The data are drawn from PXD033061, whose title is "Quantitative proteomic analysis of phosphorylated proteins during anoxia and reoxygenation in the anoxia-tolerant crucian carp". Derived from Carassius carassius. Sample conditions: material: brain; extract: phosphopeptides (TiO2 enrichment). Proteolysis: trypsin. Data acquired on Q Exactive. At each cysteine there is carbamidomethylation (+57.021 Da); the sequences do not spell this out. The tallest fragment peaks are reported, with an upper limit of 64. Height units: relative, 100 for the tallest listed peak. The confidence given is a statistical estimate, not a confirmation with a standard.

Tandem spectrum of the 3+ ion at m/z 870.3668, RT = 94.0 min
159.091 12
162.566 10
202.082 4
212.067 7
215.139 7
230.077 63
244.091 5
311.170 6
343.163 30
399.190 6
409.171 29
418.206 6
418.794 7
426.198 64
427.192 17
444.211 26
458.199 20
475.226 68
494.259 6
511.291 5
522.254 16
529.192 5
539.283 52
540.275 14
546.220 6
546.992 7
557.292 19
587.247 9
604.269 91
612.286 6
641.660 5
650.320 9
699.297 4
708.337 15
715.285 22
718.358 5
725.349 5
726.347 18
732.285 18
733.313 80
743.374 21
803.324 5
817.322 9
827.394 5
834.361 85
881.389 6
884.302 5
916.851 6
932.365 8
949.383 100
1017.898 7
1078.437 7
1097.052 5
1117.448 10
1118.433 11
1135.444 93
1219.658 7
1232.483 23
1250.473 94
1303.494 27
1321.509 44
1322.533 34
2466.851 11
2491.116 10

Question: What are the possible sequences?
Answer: DNLTLWTSDNQADGEDTEEGREN (0.99)

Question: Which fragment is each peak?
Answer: W immonium 159.091, a2 202.082, b2-H2O 212.067, internal LT 215.139, b2 230.077, y2-H2O 244.091, b3 343.163, y7-NH3^2 409.171, y3 418.206, b4-H2O 426.198, b4 444.211, y4-NH3 458.199, y4 475.226, b5-H2O 539.283, b5-NH3 540.275, b5 557.292, y5-NH3 587.247, y5 604.269, b6-H2O 725.349, b6-NH3 726.347, y6 733.313, b6 743.374, y7-NH3 817.322, b7-NH3 827.394, y7 834.361, y8-NH3 932.365, y8 949.383, y18-H2O^2 1017.898, y9 1078.437, y10-H2O 1117.448, y10-NH3 1118.433, y10 1135.444, y11-H2O 1232.483, y11 1250.473, y12-H2O 1303.494, y12 1321.509

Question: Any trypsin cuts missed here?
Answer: The chain stayed uncut after R21, which makes 1.

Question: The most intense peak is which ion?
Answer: The peak at m/z 949.383 is the ion y8, which here means the last 8 residues (DTEEGREN), charge 1+.